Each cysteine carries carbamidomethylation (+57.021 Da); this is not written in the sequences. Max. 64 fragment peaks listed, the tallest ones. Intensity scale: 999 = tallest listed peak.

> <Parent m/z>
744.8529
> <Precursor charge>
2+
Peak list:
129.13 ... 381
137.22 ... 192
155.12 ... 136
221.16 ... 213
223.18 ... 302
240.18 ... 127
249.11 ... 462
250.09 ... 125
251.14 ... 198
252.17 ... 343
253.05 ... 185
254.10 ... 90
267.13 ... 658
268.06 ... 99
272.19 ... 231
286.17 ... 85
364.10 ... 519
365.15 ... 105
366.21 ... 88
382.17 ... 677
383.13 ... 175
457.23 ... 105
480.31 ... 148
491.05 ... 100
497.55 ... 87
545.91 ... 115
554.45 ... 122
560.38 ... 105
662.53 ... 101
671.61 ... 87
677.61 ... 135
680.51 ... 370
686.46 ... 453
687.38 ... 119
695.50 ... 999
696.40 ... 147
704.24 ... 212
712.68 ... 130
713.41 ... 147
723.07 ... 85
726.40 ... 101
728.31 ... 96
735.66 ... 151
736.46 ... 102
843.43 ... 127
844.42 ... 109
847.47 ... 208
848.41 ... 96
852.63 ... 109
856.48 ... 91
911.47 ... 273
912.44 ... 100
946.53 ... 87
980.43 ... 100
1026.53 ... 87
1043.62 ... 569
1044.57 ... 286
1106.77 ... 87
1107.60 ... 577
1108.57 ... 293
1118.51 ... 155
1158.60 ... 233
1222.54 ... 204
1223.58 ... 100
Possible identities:
1. EHDPVGQM[+15.9949]VNNPK[+8.0142], probability 0.99
Modifications: oxidation on M8 and a heavy SILAC label on K13 | Chemical formula: C55[13C]6H97N17[15N]2O22S | Bonds covered: 9 of 12 | From protein: Exportin-2 (CSE1L, P55060) | Residues: 913-925 | Precursor neutral mass: 1487.691 Da | Order not fixed by the main ion series: P4-V5, G6-Q7, M8-V9
Ion assignments:
382.17  b3
267.13  b2
1107.60  y10
364.10  b3-H2O
249.11  b2-H2O
680.51  y12++
252.17  y2
1108.57  y10 isotope
911.47  y8
1222.54  y11
137.22  y1-H2O
383.13  b3 isotope
480.31  y4
155.12  y1
554.45  y10++
365.15  b3-H2O isotope
726.40  y6
912.44  y8 isotope
1223.58  y11 isotope
366.21  y3

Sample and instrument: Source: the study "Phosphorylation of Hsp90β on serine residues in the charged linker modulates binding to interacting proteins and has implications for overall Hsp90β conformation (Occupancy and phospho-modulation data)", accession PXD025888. Sampled organism(s): Homo sapiens. Instrument | Orbitrap Fusion. Fragment m/z values are accurate only to about 0.5.